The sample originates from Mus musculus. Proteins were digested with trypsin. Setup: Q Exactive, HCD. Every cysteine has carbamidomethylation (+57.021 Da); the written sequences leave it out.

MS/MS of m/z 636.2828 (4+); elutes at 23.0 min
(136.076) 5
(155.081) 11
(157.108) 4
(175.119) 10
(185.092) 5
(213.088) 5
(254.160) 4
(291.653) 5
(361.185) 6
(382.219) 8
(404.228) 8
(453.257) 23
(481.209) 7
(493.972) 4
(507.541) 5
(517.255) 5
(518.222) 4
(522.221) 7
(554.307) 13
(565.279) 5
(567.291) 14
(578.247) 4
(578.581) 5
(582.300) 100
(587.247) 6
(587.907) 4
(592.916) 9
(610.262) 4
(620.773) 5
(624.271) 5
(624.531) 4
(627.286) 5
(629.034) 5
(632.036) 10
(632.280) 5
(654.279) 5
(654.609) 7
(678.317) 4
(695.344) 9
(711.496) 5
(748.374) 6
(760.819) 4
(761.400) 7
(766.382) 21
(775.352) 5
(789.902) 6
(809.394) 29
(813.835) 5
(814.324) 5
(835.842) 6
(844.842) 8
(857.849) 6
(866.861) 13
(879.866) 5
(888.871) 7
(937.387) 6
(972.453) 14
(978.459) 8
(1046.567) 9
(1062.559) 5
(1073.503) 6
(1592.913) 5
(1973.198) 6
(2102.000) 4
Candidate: unassigned
Neutral mass: 2541.102 Da